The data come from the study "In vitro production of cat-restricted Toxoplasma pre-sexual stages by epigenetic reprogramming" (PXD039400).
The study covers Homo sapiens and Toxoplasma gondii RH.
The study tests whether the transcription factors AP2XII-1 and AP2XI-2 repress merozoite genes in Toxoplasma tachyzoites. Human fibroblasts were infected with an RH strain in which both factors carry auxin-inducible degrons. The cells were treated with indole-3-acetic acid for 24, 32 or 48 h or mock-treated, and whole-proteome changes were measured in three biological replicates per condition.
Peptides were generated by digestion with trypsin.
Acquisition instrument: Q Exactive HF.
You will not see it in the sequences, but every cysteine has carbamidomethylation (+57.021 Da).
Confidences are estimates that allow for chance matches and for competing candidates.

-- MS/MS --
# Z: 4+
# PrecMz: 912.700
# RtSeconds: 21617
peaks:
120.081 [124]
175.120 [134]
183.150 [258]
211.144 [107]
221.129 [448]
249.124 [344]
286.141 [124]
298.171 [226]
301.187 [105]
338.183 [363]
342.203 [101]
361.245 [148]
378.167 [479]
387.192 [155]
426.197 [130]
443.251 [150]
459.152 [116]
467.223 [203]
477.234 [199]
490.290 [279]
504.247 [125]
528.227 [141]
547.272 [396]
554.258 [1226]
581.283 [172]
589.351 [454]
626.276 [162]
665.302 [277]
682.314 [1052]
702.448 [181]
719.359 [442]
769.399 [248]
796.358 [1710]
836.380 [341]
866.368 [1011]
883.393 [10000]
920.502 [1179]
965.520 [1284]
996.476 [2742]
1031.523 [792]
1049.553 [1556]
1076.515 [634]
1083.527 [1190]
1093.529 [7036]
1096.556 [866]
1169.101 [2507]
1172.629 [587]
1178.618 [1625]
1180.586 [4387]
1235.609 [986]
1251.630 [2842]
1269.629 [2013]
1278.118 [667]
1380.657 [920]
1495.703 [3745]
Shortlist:
- TFEVLEPLKDLCNLEHLGLDMSPISNQSEYR	near certain, 99%
Explained intensity: 59% | Backbone bonds with an ion: 15 of 30 | Source protein: Inhibitor-1 of protein phosphatase type 2A (BN1205_019260, B6KDA4) | Protein positions: 129-159
Peak assignments: y1 = 175.120; y2 = 338.183; y3 = 467.223; y4 = 554.258; y5 = 682.314; y6 = 796.358; y7 = 883.393; y8 = 996.476; y9 = 1093.529; y9^2 = 547.272; b2 = 249.124; b3 = 378.167; b4 = 477.234; b6 = 719.359; b10 = 1172.629; b20^2 = 1169.101; b22^2 = 1278.118; y5-NH3 = 665.302; y7-NH3 = 866.368; y9-NH3 = 1076.515; b22-NH3^2 = 1269.629; a2 = 221.129; int PL-CO = 183.150; int PL = 211.144; int GLD = 286.141; int EVL = 342.203; immonium F = 120.081